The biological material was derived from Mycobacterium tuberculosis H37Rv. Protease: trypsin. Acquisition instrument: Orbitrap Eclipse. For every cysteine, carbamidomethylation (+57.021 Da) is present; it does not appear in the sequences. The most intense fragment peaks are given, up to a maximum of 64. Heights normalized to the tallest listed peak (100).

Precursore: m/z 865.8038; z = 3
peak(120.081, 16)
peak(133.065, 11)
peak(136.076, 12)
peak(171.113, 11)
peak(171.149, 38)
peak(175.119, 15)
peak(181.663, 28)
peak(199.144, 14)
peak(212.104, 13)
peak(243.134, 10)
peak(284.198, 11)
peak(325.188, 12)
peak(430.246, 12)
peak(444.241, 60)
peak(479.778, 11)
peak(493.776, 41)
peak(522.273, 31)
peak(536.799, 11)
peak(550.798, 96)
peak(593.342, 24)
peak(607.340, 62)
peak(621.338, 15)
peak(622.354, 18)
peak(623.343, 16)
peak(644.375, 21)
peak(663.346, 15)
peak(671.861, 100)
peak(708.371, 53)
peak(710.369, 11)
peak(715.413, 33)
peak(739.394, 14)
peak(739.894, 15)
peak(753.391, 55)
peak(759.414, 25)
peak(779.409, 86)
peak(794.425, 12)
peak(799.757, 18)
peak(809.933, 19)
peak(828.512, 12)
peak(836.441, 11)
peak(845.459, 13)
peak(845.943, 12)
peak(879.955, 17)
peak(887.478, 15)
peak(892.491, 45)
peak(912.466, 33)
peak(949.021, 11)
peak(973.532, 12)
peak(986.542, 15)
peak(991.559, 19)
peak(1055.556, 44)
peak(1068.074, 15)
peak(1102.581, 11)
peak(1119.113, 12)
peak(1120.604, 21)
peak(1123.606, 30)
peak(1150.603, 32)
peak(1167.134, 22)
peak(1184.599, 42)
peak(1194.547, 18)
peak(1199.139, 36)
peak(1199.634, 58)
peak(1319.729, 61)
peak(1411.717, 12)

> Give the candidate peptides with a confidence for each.
VVPPGTGIVHQVNIEYLASVVM(ox)TR (0.99)

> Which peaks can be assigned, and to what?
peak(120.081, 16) [unknown]
peak(133.065, 11) [unknown]
peak(136.076, 12) [imm Y]
peak(171.113, 11) [unknown]
peak(171.149, 38) [a2]
peak(175.119, 15) [y1]
peak(181.663, 28) [unknown]
peak(199.144, 14) [b2]
peak(212.104, 13) [y3^2]
peak(243.134, 10) [unknown]
peak(284.198, 11) [unknown]
peak(325.188, 12) [unknown]
peak(430.246, 12) [unknown]
peak(444.241, 60) [unknown]
peak(479.778, 11) [unknown]
peak(493.776, 41) [unknown]
peak(522.273, 31) [y4]
peak(536.799, 11) [unknown]
peak(550.798, 96) [unknown]
peak(593.342, 24) [unknown]
peak(607.340, 62) [unknown]
peak(621.338, 15) [y5]
peak(622.354, 18) [unknown]
peak(623.343, 16) [unknown]
peak(644.375, 21) [y6-CH4SO]
peak(663.346, 15) [unknown]
peak(671.861, 100) [unknown]
peak(708.371, 53) [y6]
peak(710.369, 11) [unknown]
peak(715.413, 33) [y7-CH4SO]
peak(739.394, 14) [unknown]
peak(739.894, 15) [unknown]
peak(753.391, 55) [unknown]
peak(759.414, 25) [unknown]
peak(779.409, 86) [y7]
peak(794.425, 12) [unknown]
peak(799.757, 18) [y22^3]
peak(809.933, 19) [unknown]
peak(828.512, 12) [unknown]
peak(836.441, 11) [unknown]
peak(845.459, 13) [unknown]
peak(845.943, 12) [unknown]
peak(879.955, 17) [y15-NH3^2]
peak(887.478, 15) [unknown]
peak(892.491, 45) [y8]
peak(912.466, 33) [unknown]
peak(949.021, 11) [unknown]
peak(973.532, 12) [unknown]
peak(986.542, 15) [unknown]
peak(991.559, 19) [y9-CH4SO]
peak(1055.556, 44) [y9]
peak(1068.074, 15) [unknown]
peak(1102.581, 11) [unknown]
peak(1119.113, 12) [unknown]
peak(1120.604, 21) [y10-CH4SO]
peak(1123.606, 30) [unknown]
peak(1150.603, 32) [y21^2]
peak(1167.134, 22) [y22-CH4SO^2]
peak(1184.599, 42) [y10]
peak(1194.547, 18) [unknown]
peak(1199.139, 36) [y22^2]
peak(1199.634, 58) [y22^2+i]
peak(1319.729, 61) [unknown]
peak(1411.717, 12) [y12]